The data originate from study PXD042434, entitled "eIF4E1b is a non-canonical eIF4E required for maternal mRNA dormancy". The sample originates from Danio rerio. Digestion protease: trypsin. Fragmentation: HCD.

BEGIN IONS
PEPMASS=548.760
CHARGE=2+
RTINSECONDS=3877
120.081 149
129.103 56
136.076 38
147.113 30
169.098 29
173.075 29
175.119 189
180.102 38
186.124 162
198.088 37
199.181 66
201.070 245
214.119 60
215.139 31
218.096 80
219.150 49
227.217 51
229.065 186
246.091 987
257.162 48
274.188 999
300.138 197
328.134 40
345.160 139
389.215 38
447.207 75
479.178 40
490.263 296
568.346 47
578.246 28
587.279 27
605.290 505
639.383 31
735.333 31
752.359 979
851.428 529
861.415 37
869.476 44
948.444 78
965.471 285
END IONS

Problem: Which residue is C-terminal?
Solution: R, that is, arginine.

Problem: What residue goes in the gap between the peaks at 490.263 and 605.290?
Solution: The step is 115.027; aspartate (D) has residue mass 115.027 and matches it.

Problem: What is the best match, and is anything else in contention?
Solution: {"MNVFDTDVR": "near certain"}

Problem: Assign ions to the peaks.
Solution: Imm-F 120.081; y(1) 175.119; int NV-CO 186.124; int NV 214.119; a(2) 218.096; b(2)-NH3 229.065; b(2) 246.091; y(2)-NH3 257.162; y(2) 274.188; b(3)-NH3 328.134; b(3) 345.160; y(3) 389.215; int FDTD 479.178; y(4) 490.263; y(5)-H2O 587.279; y(5) 605.290; y(6)-NH3 735.333; y(6) 752.359; y(7) 851.428; y(8)-NH3 948.444; y(8) 965.471